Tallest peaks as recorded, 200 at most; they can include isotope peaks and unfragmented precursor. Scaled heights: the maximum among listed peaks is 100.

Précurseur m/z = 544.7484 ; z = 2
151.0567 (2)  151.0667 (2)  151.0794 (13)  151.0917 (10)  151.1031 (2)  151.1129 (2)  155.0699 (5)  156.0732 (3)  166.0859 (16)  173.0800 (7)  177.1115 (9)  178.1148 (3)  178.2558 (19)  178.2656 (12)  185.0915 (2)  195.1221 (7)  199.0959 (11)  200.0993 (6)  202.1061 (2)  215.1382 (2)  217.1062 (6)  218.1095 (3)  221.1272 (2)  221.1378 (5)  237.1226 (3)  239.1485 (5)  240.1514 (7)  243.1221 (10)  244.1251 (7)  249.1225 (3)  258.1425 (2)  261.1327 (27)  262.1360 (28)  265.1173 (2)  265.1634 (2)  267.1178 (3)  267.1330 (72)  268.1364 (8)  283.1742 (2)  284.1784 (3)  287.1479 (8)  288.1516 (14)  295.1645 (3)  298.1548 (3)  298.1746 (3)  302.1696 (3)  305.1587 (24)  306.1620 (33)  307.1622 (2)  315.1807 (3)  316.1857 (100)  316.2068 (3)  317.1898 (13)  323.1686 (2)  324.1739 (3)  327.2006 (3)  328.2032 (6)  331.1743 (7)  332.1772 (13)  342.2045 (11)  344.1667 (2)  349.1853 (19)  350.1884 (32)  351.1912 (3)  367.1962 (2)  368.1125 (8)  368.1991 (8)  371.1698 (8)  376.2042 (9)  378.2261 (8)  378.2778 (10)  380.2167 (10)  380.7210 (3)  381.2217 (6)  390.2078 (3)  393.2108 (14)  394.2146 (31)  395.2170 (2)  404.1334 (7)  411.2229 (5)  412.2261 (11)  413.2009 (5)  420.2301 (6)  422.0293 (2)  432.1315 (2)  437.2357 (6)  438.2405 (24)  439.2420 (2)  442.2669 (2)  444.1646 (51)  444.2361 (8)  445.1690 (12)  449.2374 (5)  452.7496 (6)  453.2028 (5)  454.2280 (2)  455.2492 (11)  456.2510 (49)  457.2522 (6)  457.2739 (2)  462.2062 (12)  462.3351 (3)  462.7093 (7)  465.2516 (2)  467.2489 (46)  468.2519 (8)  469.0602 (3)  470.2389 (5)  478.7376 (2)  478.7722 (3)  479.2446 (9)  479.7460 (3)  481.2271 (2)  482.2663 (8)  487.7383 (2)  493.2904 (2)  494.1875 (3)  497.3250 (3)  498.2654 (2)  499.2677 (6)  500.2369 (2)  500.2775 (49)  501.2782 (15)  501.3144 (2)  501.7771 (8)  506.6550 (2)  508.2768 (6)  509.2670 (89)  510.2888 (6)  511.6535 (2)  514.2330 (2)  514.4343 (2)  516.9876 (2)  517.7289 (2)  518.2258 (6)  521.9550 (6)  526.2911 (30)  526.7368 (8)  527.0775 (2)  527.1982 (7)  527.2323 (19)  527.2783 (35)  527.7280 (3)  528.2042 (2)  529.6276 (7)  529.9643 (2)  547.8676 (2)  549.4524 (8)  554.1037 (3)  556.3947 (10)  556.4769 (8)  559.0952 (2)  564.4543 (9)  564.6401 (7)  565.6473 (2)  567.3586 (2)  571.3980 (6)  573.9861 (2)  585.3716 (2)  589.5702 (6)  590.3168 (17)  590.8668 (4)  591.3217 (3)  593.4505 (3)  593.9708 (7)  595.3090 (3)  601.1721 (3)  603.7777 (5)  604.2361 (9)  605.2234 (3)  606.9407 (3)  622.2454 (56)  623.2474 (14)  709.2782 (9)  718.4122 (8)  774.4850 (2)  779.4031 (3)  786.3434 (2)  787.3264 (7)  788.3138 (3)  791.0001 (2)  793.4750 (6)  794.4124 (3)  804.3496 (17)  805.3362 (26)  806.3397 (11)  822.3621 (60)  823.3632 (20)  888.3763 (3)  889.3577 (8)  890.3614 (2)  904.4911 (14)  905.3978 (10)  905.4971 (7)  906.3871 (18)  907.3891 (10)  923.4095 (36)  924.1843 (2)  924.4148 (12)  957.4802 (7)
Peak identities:
  166.0859 y(1)
  237.1226 a(2)
  249.1225 y(2)-H2O
  265.1173 b(2)
  267.1330 y(2)
  268.1364 y(2) isotope
  302.1696 internal SIT
  380.2167 y(3)
  445.1690 internal NDQS
  449.2374 y(4)-H2O
  467.2489 y(4)
  468.2519 y(4) isotope
  494.1875 b(4)
  595.3090 y(5)
  604.2361 b(5)-H2O
  605.2234 b(5)-NH3
  622.2454 b(5)
  623.2474 b(5) isotope
  709.2782 b(6)
  804.3496 b(7)-H2O
  805.3362 b(7)-NH3
  806.3397 b(7)-NH3 isotope
  822.3621 b(7)
  823.3632 b(7) isotope
  905.3978 b(8)-H2O
  906.3871 b(8)-NH3
  907.3891 b(8)-NH3 isotope
  923.4095 b(8)
  924.4148 b(8) isotope
Interpretation: TYNDQSITF (confidence 0.99)
PTMs: none
Elemental formula: C48H69N11O18
Monoisotopic mass: 1087.4822 Da
Protein: Interleukin-33 (IL33, O95760)
Position in protein: 128-136
Species: Homo sapiens

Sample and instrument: Species of origin: Homo sapiens. Conditions of this sample: material: brain tumor tissue; clinical group: medulloblastoma; extract: HLA class I immunoprecipitation (W6/32). No protease was used to prepare these peptides. Note that the data were acquired on Orbitrap Fusion Lumos with CID fragmentation.